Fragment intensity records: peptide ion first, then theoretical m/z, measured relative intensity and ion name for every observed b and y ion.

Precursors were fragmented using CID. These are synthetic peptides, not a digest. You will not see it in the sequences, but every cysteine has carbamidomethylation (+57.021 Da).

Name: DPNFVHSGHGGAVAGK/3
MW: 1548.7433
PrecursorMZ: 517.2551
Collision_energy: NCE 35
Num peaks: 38
147.1128 1 y1
187.6235 2 y4^2
204.1343 2 y2
213.0870 4 b2
223.1421 1 y5^2
275.1714 2 y3
280.1635 1 y7^2
327.1299 6 b3
348.6930 6 y8^2
374.2398 3 y4
377.2037 3 y9^2
399.1825 2 b7^2
420.7198 19 y10^2
427.6932 2 b8^2
445.2769 2 y5
474.1983 22 b4
489.2492 51 y11^2
496.2227 33 b9^2
502.2984 14 y6
538.7834 69 y12^2
559.3198 17 y7
573.2667 8 b5
588.7627 6 b12^2
612.3176 100 y13^2
638.2969 6 b13^2
696.3787 2 y8
702.3262 12 b15^2
710.3256 5 b6
717.8655 2 y15^2
753.4002 3 y9
797.3577 1 b7
840.4323 8 y10
854.3792 2 b8
977.4911 2 y11
1076.5596 1 y12
1105.4810 1 b11
1176.5181 1 b12
1223.6279 1 y13

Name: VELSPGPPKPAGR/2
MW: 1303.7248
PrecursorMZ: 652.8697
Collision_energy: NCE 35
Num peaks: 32
229.1183 7 b2
232.1404 1 y2
303.1775 1 y3
313.1927 1 y6^2
342.2024 4 b3
361.7190 22 y7^2
390.2298 10 y8^2
400.2303 24 y4
429.2344 7 b4
438.7561 100 y9^2
453.2582 1 b9^2
482.2722 28 y10^2
501.7846 1 b10^2
526.2871 1 b5
528.3253 2 y5
537.3031 1 b11^2
538.8142 42 y11^2
583.3086 2 b6
603.3355 9 y12^2
625.3780 10 y6
680.3614 1 b7
722.4308 19 y7
777.4141 1 b8
779.4523 12 y8
876.5050 70 y9
905.5091 4 b9
963.5370 13 y10
1002.5618 1 b10
1073.5990 1 b11
1076.6211 7 y11
1130.6205 1 b12
1205.6637 1 y12

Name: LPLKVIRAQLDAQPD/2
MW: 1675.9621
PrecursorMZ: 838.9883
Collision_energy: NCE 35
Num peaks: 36
324.2282 1 b3
359.1561 1 y3
430.1932 1 y4
446.3105 1 b8^2
452.3231 1 b4
507.2542 1 y9^2
510.3398 1 b9^2
545.2202 1 y5
551.3915 2 b5
566.8819 1 b10^2
613.3304 1 y11^2
624.3953 4 b11^2
658.3043 2 y6
659.9139 4 b12^2
664.4756 2 b6
677.3779 2 y12^2
723.9432 100 b13^2
733.9199 1 y13^2
772.4696 6 b14^2
782.4463 2 y14^2
786.3629 1 y7
820.5767 8 b7
857.4000 1 y8
891.6138 2 b8
1013.5010 3 y9
1019.6724 5 b9
1126.5851 4 y10
1132.7565 6 b10
1225.6536 4 y11
1247.7834 7 b11
1318.8206 5 b12
1353.7485 1 y12
1446.8792 13 b13
1466.8325 1 y13
1543.9319 1 b14
1563.8854 1 y14

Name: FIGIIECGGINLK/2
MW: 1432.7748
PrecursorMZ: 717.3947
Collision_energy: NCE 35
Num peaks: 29
260.1969 3 y2
261.1598 11 b2
301.1870 1 y6^2
318.1812 15 b3
374.2398 13 y3
381.2024 1 y7^2
431.2653 22 b4
445.7237 2 y8^2
487.3239 5 y4
502.2657 4 y9^2
544.3453 17 y5
544.3494 17 b5
558.8077 2 y10^2
587.3184 12 y11^2
601.3668 20 y6
643.8605 5 y12^2
673.3920 16 b6
761.3975 34 y7
833.4226 7 b7
890.4400 67 y8
890.4440 67 b8
947.4655 4 b9
1003.5241 100 y9
1060.5496 15 b10
1116.6082 5 y10
1173.6296 45 y11
1174.5925 22 b11
1286.7137 1 y12
1287.6765 10 b12